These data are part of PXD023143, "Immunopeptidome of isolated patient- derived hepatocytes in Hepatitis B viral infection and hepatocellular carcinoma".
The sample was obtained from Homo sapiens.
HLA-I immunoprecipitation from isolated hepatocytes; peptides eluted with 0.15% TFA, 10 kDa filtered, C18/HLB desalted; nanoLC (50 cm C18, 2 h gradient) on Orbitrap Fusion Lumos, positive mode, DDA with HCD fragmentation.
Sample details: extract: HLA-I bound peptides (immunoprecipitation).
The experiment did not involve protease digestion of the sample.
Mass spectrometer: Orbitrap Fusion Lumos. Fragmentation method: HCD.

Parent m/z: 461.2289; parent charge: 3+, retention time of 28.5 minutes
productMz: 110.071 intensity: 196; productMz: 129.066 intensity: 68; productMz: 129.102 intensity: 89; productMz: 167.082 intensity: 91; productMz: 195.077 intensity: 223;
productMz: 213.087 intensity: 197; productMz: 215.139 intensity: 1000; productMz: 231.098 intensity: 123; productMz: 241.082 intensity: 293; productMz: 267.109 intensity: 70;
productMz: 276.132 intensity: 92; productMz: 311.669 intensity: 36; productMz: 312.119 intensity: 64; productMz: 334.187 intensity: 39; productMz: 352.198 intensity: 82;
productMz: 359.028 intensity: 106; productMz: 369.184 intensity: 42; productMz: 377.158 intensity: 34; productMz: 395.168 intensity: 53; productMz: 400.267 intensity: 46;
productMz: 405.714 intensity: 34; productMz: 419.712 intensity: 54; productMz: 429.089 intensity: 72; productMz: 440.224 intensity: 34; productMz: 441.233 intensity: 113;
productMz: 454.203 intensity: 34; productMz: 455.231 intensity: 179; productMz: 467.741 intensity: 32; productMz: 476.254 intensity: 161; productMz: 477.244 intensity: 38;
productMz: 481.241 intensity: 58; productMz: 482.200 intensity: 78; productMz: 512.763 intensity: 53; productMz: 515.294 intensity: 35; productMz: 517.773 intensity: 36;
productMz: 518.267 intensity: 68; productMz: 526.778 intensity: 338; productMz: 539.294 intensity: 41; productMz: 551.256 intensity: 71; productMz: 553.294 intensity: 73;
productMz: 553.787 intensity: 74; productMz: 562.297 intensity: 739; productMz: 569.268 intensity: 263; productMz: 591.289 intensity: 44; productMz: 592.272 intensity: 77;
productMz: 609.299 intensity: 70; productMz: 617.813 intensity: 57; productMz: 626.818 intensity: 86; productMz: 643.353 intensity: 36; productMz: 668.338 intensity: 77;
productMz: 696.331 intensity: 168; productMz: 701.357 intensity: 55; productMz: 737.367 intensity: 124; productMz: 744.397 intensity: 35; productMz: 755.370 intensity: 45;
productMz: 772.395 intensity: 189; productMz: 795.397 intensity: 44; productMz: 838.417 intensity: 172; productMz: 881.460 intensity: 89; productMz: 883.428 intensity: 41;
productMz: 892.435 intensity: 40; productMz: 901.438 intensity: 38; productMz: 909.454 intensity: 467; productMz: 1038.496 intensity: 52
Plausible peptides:
* EEATRVSQEHPV: 99%
Modified residues: none | Formula: C57H92N18O22 | Calculated monoisotopic mass: 1380.6634 Da | Intensity explained: 61% | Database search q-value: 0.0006 | Protein: Carbamoyl-phosphate synthase [ammonia], mitochondrial (CPS1, P31327) | Protein positions: 1153-1164 | Precursor neutral mass: 1380.665 Da
Peak annotations:
215.14	y(2)
352.20	y(3)
481.24	y(4)
609.30	y(5)
696.33	y(6)
795.40	y(7)
476.25	y(8) 2+
526.78	y(9) 2+
562.30	y(10) 2+
626.82	y(11) 2+
901.44	b(8)
334.19	y(3)-H2O
591.29	y(5)-H2O
592.27	y(5)-NH3
467.74	y(8)-NH3 2+
517.77	y(9)-H2O 2+
518.27	y(9)-NH3 2+
553.29	y(10)-H2O 2+
553.79	y(10)-NH3 2+
617.81	y(11)-H2O 2+
241.08	b(2)-H2O
312.12	b(3)-H2O
569.27	b(5)-H2O
668.34	b(6)-H2O
755.37	b(7)-H2O
883.43	b(8)-H2O
231.10	a(2)
267.11	int(EH)
377.16	int(QEH-H2O)
395.17	int(QEH)
482.20	int(SQEH)
110.07	H immonium